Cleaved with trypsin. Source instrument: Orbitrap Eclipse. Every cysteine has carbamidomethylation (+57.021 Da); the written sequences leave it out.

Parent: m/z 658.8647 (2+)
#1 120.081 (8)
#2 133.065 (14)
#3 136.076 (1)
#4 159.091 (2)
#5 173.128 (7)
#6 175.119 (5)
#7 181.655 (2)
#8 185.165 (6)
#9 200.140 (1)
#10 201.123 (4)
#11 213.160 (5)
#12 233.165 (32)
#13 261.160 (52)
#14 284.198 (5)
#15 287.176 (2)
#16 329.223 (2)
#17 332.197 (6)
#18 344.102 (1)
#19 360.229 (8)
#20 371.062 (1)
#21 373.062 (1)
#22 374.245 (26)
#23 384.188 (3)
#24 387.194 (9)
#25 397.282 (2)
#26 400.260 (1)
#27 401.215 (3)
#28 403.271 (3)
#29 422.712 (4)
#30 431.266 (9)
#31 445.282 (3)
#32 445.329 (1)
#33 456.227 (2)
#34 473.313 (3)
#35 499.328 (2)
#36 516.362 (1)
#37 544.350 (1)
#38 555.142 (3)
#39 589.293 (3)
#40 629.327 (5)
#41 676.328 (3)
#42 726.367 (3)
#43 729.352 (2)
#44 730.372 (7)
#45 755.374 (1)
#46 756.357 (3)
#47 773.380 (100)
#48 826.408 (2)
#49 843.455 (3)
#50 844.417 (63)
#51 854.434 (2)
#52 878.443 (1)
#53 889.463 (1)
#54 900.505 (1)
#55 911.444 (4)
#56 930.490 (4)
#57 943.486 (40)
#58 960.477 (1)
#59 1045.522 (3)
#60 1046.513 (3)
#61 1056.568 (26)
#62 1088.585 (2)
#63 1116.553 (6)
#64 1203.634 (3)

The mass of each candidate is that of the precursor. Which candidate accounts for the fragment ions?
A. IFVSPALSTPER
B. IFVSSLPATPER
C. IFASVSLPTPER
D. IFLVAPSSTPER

D; IFLVAPSSTPER. Matched ions (b and y): 7 for A, 6 for B, 6 for C and 15 for D.

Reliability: 99%
Fragment annotation: y(1) = 175.119, y(3) = 401.215, y(5) = 589.293, y(6) = 676.328, y(7) = 773.380, y(7) 2+ = 387.194, y(8) = 844.417, y(8) 2+ = 422.712, y(9) = 943.486, y(10) = 1056.568, y(11) = 1203.634, b(2) = 261.160, b(3) = 374.245, b(4) = 473.313, b(5) = 544.350, y(3)-NH3 = 384.188, y(7)-H2O = 755.374, y(7)-NH3 = 756.357, y(8)-H2O = 826.408, a(2) = 233.165, int. LV-CO = 185.165, int. LV = 213.160, int. LVA = 284.198, int. FLV = 360.229, int. FLVA = 431.266, immonium F = 120.081